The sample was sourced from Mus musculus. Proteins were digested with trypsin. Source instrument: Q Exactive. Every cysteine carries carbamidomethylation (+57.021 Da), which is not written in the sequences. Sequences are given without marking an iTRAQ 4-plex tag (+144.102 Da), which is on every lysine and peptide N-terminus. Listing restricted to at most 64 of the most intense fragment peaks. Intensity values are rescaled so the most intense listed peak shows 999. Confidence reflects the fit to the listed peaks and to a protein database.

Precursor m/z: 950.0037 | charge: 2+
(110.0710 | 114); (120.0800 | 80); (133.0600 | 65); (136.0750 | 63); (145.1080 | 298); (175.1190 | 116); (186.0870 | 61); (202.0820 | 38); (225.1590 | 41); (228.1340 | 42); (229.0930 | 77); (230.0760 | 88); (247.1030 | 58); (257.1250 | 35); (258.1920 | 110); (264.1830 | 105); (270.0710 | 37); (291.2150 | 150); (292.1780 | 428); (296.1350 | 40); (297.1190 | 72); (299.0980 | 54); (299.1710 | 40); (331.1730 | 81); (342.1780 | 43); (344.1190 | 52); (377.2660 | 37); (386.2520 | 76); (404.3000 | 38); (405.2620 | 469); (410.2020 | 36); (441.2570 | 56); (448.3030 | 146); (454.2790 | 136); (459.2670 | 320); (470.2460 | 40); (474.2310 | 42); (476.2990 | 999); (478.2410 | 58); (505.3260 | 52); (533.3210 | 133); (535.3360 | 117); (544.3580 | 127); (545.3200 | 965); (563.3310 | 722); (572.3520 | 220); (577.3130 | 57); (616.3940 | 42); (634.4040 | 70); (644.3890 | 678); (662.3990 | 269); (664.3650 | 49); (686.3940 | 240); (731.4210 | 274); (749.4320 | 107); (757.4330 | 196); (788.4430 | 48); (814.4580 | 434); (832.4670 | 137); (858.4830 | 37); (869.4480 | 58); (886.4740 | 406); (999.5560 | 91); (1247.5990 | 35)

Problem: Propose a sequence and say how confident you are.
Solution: ISNINAEIQQGLLGGNN (prob. 99%)

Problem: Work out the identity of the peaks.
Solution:
886.4740	b(7)
459.2670	b(3)
145.1080	cleaved tag
686.3940	b(5)
572.3520	b(4)
757.4330	b(6)
544.3580	a(4)
258.1920	b(1)
999.5560	b(8)
230.0760	y(2)-NH3
229.0930	y(2)-H2O
133.0600	y(1)
247.1030	y(2)
869.4480	b(7)-NH3
441.2570	b(3)-H2O
344.1190	y(4)-NH3
474.2310	y(5)
858.4830	a(7)

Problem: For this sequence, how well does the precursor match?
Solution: The error is -2.7 ppm, given a calculated m/z of 950.0062.

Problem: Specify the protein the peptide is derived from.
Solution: Sperm equatorial segment protein 1 (Spesp1, Q9D5A0), residues 263 to 279.

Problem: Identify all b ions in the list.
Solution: b1, b3, b4, b5, b6, b7 and b8.